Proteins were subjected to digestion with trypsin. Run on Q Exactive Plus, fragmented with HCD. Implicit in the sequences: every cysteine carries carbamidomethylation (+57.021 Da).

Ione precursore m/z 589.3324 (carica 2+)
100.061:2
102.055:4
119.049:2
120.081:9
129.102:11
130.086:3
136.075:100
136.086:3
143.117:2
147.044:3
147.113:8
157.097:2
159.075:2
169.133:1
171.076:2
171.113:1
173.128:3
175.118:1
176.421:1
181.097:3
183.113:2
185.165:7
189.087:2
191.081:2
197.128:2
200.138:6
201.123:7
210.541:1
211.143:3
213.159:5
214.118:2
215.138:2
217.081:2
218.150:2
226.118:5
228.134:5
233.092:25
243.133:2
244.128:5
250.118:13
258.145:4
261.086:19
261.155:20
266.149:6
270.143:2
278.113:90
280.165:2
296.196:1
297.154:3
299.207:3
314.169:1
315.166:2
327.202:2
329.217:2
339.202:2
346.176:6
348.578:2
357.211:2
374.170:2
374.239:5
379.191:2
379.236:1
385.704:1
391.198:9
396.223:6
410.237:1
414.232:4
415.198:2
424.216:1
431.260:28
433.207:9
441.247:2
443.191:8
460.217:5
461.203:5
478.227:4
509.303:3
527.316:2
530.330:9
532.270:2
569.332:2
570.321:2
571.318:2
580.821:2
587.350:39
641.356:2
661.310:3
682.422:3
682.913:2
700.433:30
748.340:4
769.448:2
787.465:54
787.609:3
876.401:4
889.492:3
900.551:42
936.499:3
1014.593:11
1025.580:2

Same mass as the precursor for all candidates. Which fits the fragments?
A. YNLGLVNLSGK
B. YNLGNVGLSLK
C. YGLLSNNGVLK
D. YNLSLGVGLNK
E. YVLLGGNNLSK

Result: D, YNLSLGVGLNK.

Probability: 0.99
Explained peaks: 129.102 is y1-H2O+, 130.086 is y1-NH3+, 136.075 is imm. Y, 143.117 is int. LG-CO, 147.113 is y1+, 157.097 is int. GV, 171.113 is int. LG, 173.128 is int. LS-CO, 183.113 is int. LS-H2O, 200.138 is int. NL-CO, 201.123 is int. LS, 214.118 is int. GVG, 228.134 is int. NL, 244.128 is y2-NH3+, 250.118 is a2+, 258.145 is int. SLG, 261.086 is b2-NH3+, 261.155 is y2+, 278.113 is b2+, 297.154 is int. NLS-H2O, 315.166 is int. NLS, 327.202 is int. LGVG, 357.211 is y3-NH3+, 374.170 is b3-NH3+, 374.239 is y3+, 391.198 is b3+, 414.232 is y4-NH3+, 431.260 is y4+, 460.217 is b4-H2O+, 461.203 is b4-NH3+, 478.227 is b4+, 530.330 is y5+, 570.321 is y6-NH3+, 580.821 is prec-NH3++, 587.350 is y6+, 700.433 is y7+, 769.448 is y8-H2O+, 787.465 is y8+, 900.551 is y9+, 1014.593 is y10+